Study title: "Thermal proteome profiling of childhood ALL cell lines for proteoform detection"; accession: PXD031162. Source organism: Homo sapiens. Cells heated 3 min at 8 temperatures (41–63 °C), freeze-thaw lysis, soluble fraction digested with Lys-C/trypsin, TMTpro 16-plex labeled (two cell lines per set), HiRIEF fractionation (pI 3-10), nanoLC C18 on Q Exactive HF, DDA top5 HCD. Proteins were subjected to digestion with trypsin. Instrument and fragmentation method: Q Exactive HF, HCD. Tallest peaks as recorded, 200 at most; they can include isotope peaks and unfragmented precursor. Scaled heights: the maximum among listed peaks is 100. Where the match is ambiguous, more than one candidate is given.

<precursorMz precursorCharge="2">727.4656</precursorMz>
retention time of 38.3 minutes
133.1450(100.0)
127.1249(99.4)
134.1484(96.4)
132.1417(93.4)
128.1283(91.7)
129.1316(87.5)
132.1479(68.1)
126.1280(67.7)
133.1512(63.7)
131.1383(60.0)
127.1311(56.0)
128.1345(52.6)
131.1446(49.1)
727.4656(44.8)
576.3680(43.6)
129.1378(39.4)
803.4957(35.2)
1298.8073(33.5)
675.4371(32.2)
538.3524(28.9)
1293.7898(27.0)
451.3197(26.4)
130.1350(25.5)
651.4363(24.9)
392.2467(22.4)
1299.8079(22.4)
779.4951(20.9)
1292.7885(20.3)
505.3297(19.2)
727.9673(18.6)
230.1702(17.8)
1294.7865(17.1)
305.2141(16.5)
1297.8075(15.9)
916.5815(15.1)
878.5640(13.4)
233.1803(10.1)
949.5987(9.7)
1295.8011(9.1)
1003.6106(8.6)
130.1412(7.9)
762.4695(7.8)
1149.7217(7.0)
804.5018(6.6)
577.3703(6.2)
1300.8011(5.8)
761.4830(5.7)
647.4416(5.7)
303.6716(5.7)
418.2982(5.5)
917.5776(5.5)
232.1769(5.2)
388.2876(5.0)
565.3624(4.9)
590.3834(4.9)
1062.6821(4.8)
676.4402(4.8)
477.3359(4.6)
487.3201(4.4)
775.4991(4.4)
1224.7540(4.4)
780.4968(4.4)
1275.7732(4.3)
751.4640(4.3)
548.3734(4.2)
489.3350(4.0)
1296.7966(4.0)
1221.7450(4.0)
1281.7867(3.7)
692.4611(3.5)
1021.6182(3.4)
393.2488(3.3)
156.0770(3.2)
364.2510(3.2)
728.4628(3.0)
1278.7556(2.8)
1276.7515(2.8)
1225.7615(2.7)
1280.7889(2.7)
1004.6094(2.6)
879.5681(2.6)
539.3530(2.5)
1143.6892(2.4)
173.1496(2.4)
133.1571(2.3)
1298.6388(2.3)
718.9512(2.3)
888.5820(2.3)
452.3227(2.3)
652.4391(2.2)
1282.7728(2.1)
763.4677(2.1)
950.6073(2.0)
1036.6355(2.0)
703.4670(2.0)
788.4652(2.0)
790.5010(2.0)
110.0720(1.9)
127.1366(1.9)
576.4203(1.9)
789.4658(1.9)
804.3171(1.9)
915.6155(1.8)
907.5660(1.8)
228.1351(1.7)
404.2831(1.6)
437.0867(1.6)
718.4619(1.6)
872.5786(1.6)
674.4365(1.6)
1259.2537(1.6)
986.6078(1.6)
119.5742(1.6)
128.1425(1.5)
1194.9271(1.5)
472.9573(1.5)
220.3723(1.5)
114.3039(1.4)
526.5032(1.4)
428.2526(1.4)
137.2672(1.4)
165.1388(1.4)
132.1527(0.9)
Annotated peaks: reporter = 126.1280, reporter = 127.1249, reporter = 127.1311, reporter = 127.1366, reporter = 128.1283, reporter = 128.1345, reporter = 128.1425, reporter = 129.1316, reporter = 129.1378, reporter = 130.1350, reporter = 130.1412, reporter = 131.1383, reporter = 131.1446, reporter = 132.1417, reporter = 132.1479, reporter = 132.1527, reporter = 133.1450, reporter = 133.1512, reporter = 133.1571, reporter = 134.1484, internal VQ = 228.1351, tag ion = 305.2141, a1 = 364.2510, b1 = 392.2467, b1 isotope = 393.2488, internal VQLS = 428.2526, y1 = 451.3197, y1 isotope = 452.3227, a2 = 477.3359, b2-H2O = 487.3201, b2 = 505.3297, y2 = 538.3524, y2 isotope = 539.3530, a3 = 548.3734, b3 = 576.3680, b3 isotope = 577.3703, a4 = 647.4416, y3 = 651.4363, y3 isotope = 652.4391, b4 = 675.4371, b4 isotope = 676.4402, prec-H2O++ = 718.4619, prec-NH3++ = 718.9512, prec++ = 727.4656, prec++ isotope = 727.9673, prec++ 2nd isotope = 728.4628, y4-H2O = 761.4830, y4-NH3 = 762.4695, y4-NH3 isotope = 763.4677, a5 = 775.4991, y4 = 779.4951, y4 isotope = 780.4968, b5 = 803.4957, b5 isotope = 804.5018, y5 = 878.5640, y5 isotope = 879.5681, a6 = 888.5820, b6 = 916.5815, b6 isotope = 917.5776, y6 = 949.5987, y6 isotope = 950.6073, b7 = 1003.6106, b7 isotope = 1004.6094, y7 = 1062.6821
Sequences that fit:
* (+304.21)-SLAVQLSK(+304.21) [secure]
Elemental formula: C53[13C]14H118N12[15N]4O18
Precursor error: +0.4 ppm
Share of listed intensity explained: 83%
Backbone bonds with an ion: 7 of 7
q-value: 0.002
Source protein: ATPase GET3 (GET3, O43681)
Position in protein: 56-63
Organism: Homo sapiens
Order not fixed by the main ion series: none